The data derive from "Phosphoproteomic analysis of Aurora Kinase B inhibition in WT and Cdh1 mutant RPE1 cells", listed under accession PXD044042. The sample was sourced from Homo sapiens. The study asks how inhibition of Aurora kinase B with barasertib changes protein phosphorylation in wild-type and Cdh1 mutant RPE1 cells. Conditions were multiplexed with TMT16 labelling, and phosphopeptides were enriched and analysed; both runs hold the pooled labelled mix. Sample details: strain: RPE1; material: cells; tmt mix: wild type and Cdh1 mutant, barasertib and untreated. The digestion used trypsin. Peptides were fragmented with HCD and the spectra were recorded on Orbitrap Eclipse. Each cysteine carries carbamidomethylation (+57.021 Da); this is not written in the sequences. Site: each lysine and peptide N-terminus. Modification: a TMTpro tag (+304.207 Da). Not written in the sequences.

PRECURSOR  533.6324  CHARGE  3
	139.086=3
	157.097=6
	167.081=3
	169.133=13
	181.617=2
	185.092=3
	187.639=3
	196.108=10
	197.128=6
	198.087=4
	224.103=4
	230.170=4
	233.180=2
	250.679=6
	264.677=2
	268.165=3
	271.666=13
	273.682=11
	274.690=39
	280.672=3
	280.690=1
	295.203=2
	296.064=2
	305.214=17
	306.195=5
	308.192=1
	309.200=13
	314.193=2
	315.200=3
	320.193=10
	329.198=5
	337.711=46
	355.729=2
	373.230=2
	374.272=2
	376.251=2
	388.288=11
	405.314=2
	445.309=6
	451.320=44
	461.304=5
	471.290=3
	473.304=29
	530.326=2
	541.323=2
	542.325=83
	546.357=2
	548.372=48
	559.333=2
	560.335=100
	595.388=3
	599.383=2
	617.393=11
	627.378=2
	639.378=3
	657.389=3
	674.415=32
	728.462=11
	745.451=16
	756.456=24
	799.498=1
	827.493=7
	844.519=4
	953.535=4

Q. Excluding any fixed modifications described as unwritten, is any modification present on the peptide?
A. Yes, it has phosphorylation on S8.

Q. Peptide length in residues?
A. Residues: 10.

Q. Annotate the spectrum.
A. y1 = 451.320, y2 = 548.372, y2 2+ = 274.690, b2 = 473.304, b3 = 560.335, b4 = 657.389, b5 = 756.456, b6 = 827.493, y3-H3PO4 = 617.393, y3-H3PO4 2+ = 309.200, y4-H3PO4 = 674.415, y4-H3PO4 2+ = 337.711, y5-H3PO4 = 745.451, y5-H3PO4 2+ = 373.230, y6-H3PO4 = 844.519, y7-H3PO4 2+ = 471.290, b3-H2O = 542.325, b4-H2O = 639.378, b8-H3PO4 = 953.535, a1 = 374.272, a2 = 445.309, a5 = 728.462, a6 = 799.498, int(SP-CO) = 157.097, int(SP-H2O) = 167.081, int(PV-CO) = 169.133, int(SP) = 185.092, int(PV) = 197.128, int(PVA) = 268.165, int(AGS[+79.9663]) = 296.064, whole tag = 305.214

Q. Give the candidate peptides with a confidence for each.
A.
1. PASPVAGS[+79.9663]PK - 98%

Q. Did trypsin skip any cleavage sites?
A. None were missed.

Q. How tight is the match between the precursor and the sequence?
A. The deviation from the calculated m/z of 533.6315 is +1.7 ppm.

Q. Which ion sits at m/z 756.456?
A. At m/z 756.456 the ion is b5, which denotes the first 5 residues (PASPV), charge 1+.

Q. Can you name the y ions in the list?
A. y1 and y2.